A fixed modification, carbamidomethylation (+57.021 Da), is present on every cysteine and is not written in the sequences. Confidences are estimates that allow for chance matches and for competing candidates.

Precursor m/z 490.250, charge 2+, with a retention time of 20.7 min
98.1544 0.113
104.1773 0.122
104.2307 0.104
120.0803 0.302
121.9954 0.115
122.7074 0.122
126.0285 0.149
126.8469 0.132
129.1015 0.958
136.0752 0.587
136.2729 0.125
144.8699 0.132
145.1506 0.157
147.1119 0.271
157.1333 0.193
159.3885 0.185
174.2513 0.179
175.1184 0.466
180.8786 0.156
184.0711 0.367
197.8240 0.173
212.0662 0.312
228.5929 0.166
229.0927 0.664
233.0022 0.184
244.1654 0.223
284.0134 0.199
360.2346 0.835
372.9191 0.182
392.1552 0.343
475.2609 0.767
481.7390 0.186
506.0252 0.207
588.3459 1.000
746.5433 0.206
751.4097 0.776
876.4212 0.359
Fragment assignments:
- imm(Y), 136.0752
- y1, 175.1184
- b2-NH3, 212.0662
- b2, 229.0927
- y3, 360.2346
- b3, 392.1552
- y4, 475.2609
- p-NH3^2, 481.7390
- y5, 588.3459
- y6, 751.4097
Interpretation: NNYLDGKR (very high)
Modified residues: none
Elemental formula: C41H66N14O14
Theoretical neutral mass: 978.4883 Da
Intensity explained: 51%
Protein: OmpA/MotB domain protein (Fjoh_3950, A5FCV5)
Position in protein: 240-247
Species: Flavobacterium johnsoniae

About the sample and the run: Source species: Flavobacterium johnsoniae UW101. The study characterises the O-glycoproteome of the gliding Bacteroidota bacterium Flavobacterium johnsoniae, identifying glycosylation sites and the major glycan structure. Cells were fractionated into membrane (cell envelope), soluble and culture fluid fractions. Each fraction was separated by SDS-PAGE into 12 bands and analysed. Sample details: strain: UW101; extract: SDS-PAGE gel bands, trypsin digest. Enzyme: trypsin. Mass spectrometer used: Orbitrap Fusion Lumos.